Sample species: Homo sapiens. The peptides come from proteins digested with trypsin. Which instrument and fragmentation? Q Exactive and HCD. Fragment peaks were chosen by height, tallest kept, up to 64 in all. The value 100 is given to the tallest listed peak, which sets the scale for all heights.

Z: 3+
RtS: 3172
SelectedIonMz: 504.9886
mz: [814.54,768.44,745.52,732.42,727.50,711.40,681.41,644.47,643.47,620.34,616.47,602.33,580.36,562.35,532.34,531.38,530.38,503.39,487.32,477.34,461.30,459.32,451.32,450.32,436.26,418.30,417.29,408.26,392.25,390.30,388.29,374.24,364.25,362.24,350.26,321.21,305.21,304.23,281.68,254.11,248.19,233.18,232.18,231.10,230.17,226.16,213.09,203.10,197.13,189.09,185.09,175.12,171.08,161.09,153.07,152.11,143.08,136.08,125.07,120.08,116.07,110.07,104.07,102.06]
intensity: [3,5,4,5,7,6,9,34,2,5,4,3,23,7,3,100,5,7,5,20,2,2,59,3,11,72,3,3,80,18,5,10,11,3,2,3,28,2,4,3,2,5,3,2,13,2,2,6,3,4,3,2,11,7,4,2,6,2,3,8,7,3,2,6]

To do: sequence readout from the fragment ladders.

Precursor record: m/z 504.9886 | charge 3+ | neutral mass 1511.944 Da.

With water plus a proton (19.018) as the starting point, the y ladder from the C-terminus reads:
y1 451.32: +432.30 = K(+304.21)
y2 580.36: +129.04 = E
y3 681.41: +101.05 = T
y4 768.44: +87.03 = S
From the end of the y ladder to the whole peptide (MH+): 744.51 = residues not identified by this step

b series | from N-terminus | start H+ (1.007):
b1 418.30: +417.29 = L/I with the terminal +304.21
b2 531.38: +113.08 = L/I
b3 644.47: +113.09 = L/I
b4 745.52: +101.05 = T

The spectrum is assigned to (+304.21)-LLLTSTEK(+304.21), calculated mass 1511.942 Da. Note that the steps do not separate L from I.

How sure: confident, 99%
Ion assignments: y1 +K(+304.21) at 451.32, y1 2+ at 226.16, y2 +E at 580.36, y3 +T at 681.41, y4 +S at 768.44, b1 +(+304.21)-L at 418.30, b2 +L at 531.38, b3 +L at 644.47, b4 +T at 745.52, y2-H2O at 562.35, y2-H2O 2+ at 281.68, b4-H2O at 727.50, b5-H2O at 814.54, a1 at 390.30, a2 at 503.39, a3 at 616.47, int. TS-CO at 161.09, int. TS-H2O at 171.08, int. TS at 189.09, int. TE-CO at 203.10, int. TE-H2O at 213.09, int. TE at 231.10, imm. E at 102.06, whole tag at 305.21